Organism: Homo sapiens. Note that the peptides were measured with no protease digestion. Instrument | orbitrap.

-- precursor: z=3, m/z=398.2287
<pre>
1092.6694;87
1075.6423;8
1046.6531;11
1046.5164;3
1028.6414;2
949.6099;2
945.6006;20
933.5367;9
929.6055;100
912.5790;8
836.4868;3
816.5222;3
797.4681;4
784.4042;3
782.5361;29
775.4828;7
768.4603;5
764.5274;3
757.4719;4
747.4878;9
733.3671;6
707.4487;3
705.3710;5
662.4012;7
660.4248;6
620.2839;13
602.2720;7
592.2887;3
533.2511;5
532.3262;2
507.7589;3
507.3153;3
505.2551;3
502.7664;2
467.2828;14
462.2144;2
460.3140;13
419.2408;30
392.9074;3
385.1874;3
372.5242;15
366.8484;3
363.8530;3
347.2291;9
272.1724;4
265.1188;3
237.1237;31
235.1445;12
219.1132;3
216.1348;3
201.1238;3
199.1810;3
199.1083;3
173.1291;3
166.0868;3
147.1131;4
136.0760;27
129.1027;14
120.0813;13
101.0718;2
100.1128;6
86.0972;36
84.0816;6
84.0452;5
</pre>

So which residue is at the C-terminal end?
Lysine, symbol K.

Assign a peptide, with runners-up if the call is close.
SRMSASILLSK, 0.99

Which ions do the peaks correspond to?
84.0816 imm. K-NH3, 86.0972 imm. L/I, 129.1027 y1-H2O, 147.1131 y1, 216.1348 y2-H2O, 347.2291 y3, 460.3140 y4, 462.2144 b4, 505.2551 a5, 533.2511 b5, 592.2887 a6, 602.2720 b6-H2O, 620.2839 b6, 660.4248 y6, 705.3710 a7, 733.3671 b7
Apparently also in the isolation window: TYLRKIPRF/3 at m/z 398.58, with 166.0868 y1, 265.1188 b2, 419.2408 y3, 532.3262 y4, 662.4012 b5, 775.4828 b6, 816.5222 y6, 929.6055 y7, 1028.6414 b8, 1092.6694 y8